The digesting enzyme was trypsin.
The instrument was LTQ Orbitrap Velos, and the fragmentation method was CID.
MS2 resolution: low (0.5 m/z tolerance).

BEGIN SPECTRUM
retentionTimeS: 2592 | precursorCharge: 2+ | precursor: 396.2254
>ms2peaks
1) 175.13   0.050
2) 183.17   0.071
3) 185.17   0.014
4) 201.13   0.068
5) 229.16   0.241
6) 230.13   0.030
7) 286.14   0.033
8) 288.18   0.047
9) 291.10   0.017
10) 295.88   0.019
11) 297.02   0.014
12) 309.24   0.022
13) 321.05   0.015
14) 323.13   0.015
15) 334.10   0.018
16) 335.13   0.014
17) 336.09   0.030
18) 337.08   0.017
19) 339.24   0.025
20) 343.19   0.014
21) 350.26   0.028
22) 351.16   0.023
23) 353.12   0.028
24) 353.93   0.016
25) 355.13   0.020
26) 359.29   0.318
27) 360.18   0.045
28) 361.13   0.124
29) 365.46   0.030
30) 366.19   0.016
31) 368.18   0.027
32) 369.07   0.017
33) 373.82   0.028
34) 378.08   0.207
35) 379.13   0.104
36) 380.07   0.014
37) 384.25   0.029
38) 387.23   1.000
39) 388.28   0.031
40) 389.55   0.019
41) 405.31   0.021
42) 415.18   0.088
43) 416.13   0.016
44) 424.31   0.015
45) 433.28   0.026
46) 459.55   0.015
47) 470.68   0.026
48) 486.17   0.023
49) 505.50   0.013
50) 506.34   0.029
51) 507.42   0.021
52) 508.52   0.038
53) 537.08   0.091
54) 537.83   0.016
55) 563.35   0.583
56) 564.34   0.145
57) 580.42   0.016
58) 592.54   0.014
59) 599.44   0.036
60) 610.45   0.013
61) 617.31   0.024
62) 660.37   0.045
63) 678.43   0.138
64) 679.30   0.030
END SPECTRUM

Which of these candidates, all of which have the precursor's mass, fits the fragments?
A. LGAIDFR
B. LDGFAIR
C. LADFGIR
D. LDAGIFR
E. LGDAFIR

Option: B; peptide: LDGFAIR.

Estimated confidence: 99%
Fragment ions: y1 at 175.13, y2 at 288.18, y3 at 359.29, y4 at 506.34, y5 at 563.35, y6 at 678.43, b2 at 229.16, b3 at 286.14, b4 at 433.28, b6 at 617.31, y6-H2O at 660.37, b4-H2O at 415.18, b5-H2O at 486.17, b6-H2O at 599.44, a2 at 201.13, precursor-H2O 2+ at 387.23, y3 13C at 360.18, b4-H2O 13C at 416.13, y5 13C at 564.34, y6 13C at 679.30